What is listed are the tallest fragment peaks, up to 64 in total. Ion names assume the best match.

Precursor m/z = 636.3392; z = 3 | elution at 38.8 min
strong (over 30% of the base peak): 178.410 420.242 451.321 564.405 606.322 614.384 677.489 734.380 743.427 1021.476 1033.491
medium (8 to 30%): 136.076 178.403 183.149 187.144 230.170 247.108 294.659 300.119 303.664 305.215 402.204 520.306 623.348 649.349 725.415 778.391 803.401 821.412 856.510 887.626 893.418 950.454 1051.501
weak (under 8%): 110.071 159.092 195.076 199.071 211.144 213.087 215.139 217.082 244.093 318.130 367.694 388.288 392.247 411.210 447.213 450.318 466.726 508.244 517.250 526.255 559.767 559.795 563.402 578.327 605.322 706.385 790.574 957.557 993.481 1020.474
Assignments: y1 at 451.321; y2 at 614.384; y3 at 743.427; y4 at 856.510; y5 at 957.557; b1 at 420.242; b2 at 606.322; b3 at 734.380; b4 at 821.412; b5 at 950.454; b6 at 1051.501; y3-H2O at 725.415; b4-H2O at 803.401; b6-H2O at 1033.491; a1 at 392.247; a2 at 578.327; a3 at 706.385; internal-TI-CO at 187.144; internal-SE-H2O at 199.071; internal-TI at 215.139; internal-SE at 217.082; internal-SET-H2O at 300.119; internal-SET at 318.130; imm Y at 136.076; imm W at 159.092; whole tag at 305.215
What it could be:
  [TMTpro]-DWQSETIEYK[TMTpro]: 99%
Modified residues: a TMTpro tag on the N-terminus and a TMTpro tag on K10
Chemical formula: C74[13C]14H133N15[15N]4O27
Bonds covered: 9 of 9
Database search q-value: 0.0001
Protein match: Cordon-bleu protein-like 1 (COBLL1, Q53SF7)
Protein positions: 747-756
Species: Homo sapiens
Stretches of unproven order: none

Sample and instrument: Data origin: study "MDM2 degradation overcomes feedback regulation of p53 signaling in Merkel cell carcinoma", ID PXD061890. The biological material was derived from Homo sapiens. Protease used: trypsin. Instrument and fragmentation method: Orbitrap Fusion Lumos, HCD.